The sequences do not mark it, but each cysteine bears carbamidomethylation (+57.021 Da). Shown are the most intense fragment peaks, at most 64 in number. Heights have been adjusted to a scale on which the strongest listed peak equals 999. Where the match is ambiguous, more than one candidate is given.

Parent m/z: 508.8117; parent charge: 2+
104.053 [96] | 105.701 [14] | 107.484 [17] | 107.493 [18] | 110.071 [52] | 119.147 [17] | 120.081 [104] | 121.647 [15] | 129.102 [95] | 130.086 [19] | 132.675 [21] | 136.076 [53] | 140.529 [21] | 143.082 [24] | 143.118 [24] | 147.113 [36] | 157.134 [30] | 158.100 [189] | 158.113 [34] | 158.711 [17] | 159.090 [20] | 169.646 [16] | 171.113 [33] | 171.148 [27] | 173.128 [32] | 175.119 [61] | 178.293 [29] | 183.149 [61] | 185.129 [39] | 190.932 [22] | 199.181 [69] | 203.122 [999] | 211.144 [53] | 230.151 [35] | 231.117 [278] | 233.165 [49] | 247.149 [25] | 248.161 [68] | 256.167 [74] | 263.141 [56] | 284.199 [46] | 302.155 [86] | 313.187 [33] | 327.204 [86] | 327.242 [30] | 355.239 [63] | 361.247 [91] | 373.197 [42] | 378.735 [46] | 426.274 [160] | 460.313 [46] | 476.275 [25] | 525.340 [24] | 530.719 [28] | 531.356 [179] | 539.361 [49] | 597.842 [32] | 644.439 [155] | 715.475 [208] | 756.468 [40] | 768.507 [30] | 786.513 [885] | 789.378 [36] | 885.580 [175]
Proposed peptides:
1. MVAAIAVLTK [99%]
Modified residues: none
Molecular formula: C46H85N11O12S
Precursor mass error: -1.1 ppm
Backbone bonds with an ion: 9 of 9
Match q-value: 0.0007
Order not fixed by the main ion series: none
Annotated peaks:
104.053 [96] [immonium M] | 105.701 [14] [unassigned] | 107.484 [17] [unassigned] | 107.493 [18] [unassigned] | 110.071 [52] [unassigned] | 119.147 [17] [unassigned] | 120.081 [104] [unassigned] | 121.647 [15] [unassigned] | 129.102 [95] [y1-H2O] | 130.086 [19] [y1-NH3] | 132.675 [21] [unassigned] | 136.076 [53] [unassigned] | 140.529 [21] [unassigned] | 143.082 [24] [internal AA] | 143.118 [24] [internal VA-CO] | 147.113 [36] [y1] | 157.134 [30] [internal AI-CO] | 158.100 [189] [unassigned] | 158.113 [34] [unassigned] | 158.711 [17] [unassigned] | 159.090 [20] [unassigned] | 169.646 [16] [unassigned] | 171.113 [33] [internal VA] | 171.148 [27] [unassigned] | 173.128 [32] [unassigned] | 175.119 [61] [unassigned] | 178.293 [29] [unassigned] | 183.149 [61] [unassigned] | 185.129 [39] [internal AI] | 190.932 [22] [unassigned] | 199.181 [69] [unassigned] | 203.122 [999] [a2] | 211.144 [53] [unassigned] | 230.151 [35] [y2-H2O] | 231.117 [278] [b2] | 233.165 [49] [unassigned] | 247.149 [25] [unassigned] | 248.161 [68] [y2] | 256.167 [74] [internal AAI] | 263.141 [56] [unassigned] | 284.199 [46] [internal IAV] | 302.155 [86] [b3] | 313.187 [33] [unassigned] | 327.204 [86] [internal AAIA] | 327.242 [30] [unassigned] | 355.239 [63] [internal VAAI] | 361.247 [91] [y3] | 373.197 [42] [b4] | 378.735 [46] [unassigned] | 426.274 [160] [unassigned] | 460.313 [46] [y4] | 476.275 [25] [unassigned] | 525.340 [24] [unassigned] | 530.719 [28] [unassigned] | 531.356 [179] [y5] | 539.361 [49] [unassigned] | 597.842 [32] [unassigned] | 644.439 [155] [y6] | 715.475 [208] [y7] | 756.468 [40] [unassigned] | 768.507 [30] [y8-H2O] | 786.513 [885] [y8] | 789.378 [36] [unassigned] | 885.580 [175] [y9]

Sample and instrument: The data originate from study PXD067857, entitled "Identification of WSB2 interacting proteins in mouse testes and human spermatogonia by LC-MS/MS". The study's record names Homo sapiens and Mus musculus. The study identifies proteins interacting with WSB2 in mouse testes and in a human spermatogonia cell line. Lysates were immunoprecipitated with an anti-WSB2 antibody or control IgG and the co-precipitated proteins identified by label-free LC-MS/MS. Anti-WSB2 or IgG immunoprecipitation with Protein A Dynabeads, SDS elution, SDS-PAGE, in-gel reduction, alkylation and trypsin digestion, C18 StageTip cleanup; Orbitrap Fusion Lumos HCD, label-free quantification. The sample: material: spermatogonia cell line lysate; treatment: anti-WSB2 pull-down. The peptides come from proteins digested with trypsin. Mass spectrometer: Orbitrap Fusion Lumos. Peaks come from MaxQuant's processed lists, in which most multiply charged fragments are given as 1+.